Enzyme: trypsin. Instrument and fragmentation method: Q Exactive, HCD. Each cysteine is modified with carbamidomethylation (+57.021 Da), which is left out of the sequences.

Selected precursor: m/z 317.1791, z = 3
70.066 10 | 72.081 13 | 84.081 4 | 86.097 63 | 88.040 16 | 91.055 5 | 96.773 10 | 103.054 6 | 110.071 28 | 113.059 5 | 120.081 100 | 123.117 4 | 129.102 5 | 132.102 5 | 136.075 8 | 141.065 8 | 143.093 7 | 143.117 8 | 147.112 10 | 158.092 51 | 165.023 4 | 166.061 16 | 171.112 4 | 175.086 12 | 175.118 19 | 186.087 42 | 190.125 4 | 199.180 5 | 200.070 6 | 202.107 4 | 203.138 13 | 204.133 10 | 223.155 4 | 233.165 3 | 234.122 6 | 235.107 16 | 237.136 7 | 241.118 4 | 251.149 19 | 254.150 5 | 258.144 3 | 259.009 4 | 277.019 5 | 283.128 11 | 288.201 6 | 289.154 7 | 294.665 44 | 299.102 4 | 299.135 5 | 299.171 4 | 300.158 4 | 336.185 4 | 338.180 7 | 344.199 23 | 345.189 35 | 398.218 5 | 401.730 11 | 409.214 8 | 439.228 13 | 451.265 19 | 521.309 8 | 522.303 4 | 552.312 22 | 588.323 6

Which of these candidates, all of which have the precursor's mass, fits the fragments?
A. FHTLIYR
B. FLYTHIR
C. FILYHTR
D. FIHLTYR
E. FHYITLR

Candidate D.

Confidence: almost certain, 99%
Marked peaks:
imm. L/I: 86.097
imm. H: 110.071
imm. F: 120.081
imm. Y: 136.075
y1-17: 158.092
y1: 175.118
internal IH-28: 223.155
a2: 233.165
internal IH: 251.149
y5-18^2+: 336.185
y2: 338.180
y5^2+: 345.189
b3: 398.218
y6^2+: 401.730
y3: 439.228
y4: 552.312